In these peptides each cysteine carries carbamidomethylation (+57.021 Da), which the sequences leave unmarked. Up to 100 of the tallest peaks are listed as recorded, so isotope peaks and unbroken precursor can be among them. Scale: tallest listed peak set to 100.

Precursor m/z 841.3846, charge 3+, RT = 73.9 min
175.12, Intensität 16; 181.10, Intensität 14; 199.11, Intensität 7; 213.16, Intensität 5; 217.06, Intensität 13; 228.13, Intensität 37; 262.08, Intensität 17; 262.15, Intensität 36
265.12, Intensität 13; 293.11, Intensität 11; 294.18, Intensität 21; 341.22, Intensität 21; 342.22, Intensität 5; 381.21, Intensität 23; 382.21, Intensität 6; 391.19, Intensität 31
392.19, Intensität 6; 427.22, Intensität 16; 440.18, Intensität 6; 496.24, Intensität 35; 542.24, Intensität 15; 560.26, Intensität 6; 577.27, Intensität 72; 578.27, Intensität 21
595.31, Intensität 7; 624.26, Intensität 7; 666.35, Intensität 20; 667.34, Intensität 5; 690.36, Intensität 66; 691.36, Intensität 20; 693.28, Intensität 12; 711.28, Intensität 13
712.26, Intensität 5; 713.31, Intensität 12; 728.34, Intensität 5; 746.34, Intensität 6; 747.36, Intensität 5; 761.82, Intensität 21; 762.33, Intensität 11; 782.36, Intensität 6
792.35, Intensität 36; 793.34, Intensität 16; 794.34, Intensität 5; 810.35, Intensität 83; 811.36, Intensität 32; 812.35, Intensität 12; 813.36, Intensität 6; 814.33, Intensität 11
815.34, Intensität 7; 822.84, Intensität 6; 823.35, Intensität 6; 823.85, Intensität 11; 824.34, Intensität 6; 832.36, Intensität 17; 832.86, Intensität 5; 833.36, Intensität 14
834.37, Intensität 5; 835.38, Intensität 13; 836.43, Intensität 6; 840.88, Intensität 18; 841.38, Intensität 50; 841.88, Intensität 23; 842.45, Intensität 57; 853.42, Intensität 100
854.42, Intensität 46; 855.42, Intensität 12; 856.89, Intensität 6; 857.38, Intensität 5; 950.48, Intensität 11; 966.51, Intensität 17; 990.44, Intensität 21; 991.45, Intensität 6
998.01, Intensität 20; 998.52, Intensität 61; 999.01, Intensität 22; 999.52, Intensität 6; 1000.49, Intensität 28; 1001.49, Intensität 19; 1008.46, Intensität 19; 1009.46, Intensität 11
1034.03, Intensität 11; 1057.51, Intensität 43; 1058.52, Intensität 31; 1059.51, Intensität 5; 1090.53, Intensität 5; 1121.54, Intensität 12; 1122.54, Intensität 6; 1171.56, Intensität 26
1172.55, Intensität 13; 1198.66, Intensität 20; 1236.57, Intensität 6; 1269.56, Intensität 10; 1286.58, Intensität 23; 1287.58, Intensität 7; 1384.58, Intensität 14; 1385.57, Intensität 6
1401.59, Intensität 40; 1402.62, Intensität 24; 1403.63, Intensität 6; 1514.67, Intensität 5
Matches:
1) M(+15.99)NPQHSVPTIDDNGFYLWESR - firm
Modifications: oxidation on M1
Theoretical neutral mass: 2521.1332 Da
Precursor mass error: -0.5 ppm
Matched intensity: 57%
Organism: Nasonia vitripennis
Order not fixed by the main ion series: M1-N2, P3-H5, P8-T9
Fragment ions:
ion	m/z
y6	853.42
b7	810.35
y4	577.27
y5	690.36
y6 M+1	854.42
y8	1057.51
y11	1401.59
y2	262.15
b7-H2O	792.35
b7 M+1	811.36
y3	391.19
y8 M+1	1058.52
y7	1000.49
y9	1171.56
y10	1286.58
y4 M+1	578.27
b14^2+	761.82
b9-H2O	990.44
y5 M+1	691.36
b9	1008.46
b2	262.08
y6^2+	427.22
y1	175.12
int. PTIDD	542.24
y11-NH3	1384.58
int. PT-H2O	181.10
b15^2+	835.38
b6	711.28
b6-H2O	693.28
b10	1121.54
y6 M+2	855.42
b14^2+ M+1	762.33
b9 M+1	1009.46
y10-NH3	1269.56
y10 M+1	1287.58
int. PT	199.11
b5	624.26
a7	782.36
b9-H2O M+1	991.45
b10 M+1	1122.54
b11	1236.57
y4-NH3	560.26
y14^2+	856.89
y12	1514.67

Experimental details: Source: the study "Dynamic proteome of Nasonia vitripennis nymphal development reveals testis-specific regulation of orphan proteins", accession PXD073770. Source species: Nasonia vitripennis. Cleavage enzyme: trypsin. Source instrument: Q Exactive HF.